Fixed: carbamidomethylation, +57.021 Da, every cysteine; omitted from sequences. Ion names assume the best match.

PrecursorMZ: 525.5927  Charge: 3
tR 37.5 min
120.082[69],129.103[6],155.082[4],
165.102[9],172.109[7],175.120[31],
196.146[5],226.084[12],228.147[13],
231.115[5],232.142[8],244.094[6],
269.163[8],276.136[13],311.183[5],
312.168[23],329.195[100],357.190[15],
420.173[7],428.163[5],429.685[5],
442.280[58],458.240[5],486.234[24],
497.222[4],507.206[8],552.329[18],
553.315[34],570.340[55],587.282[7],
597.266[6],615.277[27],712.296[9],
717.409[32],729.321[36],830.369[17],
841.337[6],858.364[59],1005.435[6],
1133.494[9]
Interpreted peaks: 175.120: y1; 232.142: y2; 329.195: y3; 165.102: y3++; 442.280: y4; 570.340: y5; 717.409: y6; 228.147: b2; 357.190: b3; 486.234: b4; 615.277: b5; 729.321: b6; 858.364: b7; 429.685: b7++; 1005.435: b8; 1133.494: b9; 311.183: y3-H2O; 312.168: y3-NH3; 553.315: y5-NH3; 597.266: b5-H2O; 712.296: b6-NH3; 841.337: b7-NH3; 458.240: a4; 587.282: a5; 830.369: a7; 155.082: internal PG; 226.084: internal EN-H2O; 244.094: internal EN; 276.136: internal FQ; 120.082: immonium F
Hits:
* RAEEENEFQIPGR, 0.99
PTMs: none
Elemental formula: C66H103N21O24
Calculated monoisotopic mass: 1573.7485 Da
Precursor error: +4.9 ppm
Backbone bonds with an ion: 11 of 12
Source protein: Spartin (SPART, Q8N0X7)
Position in protein: 341-353
Residues whose order the peaks leave open: R1-A2

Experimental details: The sample originates from Homo sapiens. These are HCD spectra.